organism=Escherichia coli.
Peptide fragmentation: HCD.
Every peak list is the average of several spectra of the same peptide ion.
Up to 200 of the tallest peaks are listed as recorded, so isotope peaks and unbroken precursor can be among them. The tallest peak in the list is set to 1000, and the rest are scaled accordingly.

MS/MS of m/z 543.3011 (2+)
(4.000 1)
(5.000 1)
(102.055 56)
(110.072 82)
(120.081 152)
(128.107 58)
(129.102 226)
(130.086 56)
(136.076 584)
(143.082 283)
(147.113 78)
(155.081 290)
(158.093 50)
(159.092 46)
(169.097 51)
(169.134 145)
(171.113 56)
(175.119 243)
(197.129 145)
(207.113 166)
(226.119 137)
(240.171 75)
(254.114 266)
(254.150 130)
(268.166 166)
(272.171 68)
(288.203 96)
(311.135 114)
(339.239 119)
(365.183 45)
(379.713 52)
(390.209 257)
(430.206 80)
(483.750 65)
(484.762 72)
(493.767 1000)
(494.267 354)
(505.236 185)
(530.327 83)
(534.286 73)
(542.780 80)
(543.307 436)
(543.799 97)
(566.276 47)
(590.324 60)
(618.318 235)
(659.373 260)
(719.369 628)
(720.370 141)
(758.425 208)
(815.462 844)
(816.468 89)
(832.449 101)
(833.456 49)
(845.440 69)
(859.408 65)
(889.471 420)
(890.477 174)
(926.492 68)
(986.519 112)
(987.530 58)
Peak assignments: 175.119 y1 +R | 390.209 y4 +GTG | 505.236 y5 +D | 618.318 y6 +L | 719.369 y7 +T | 832.449 y8 +I | 889.471 y9 +G | 986.519 y10 +P | 493.767 y10 2+ | 197.129 b2 +VP | 254.150 b3 +G | 158.093 y1-NH3 | 484.762 y10-H2O 2+ | 169.134 a2 | 534.286 p-H2O 2+ | 543.307 p 2+ | 155.081 int(PG) | 171.113 int(GI) | 268.166 int(PGI) | 494.267 y10 2+ 13C | 543.799 p 2+ 13C | 720.370 y7 13C | 833.456 y8 13C | 890.477 y9 13C | 987.530 y10 13C
ID: VPGITLDGTGR
Est. probability: 0.99
Mods: none
Calculated mass: 1084.5877 Da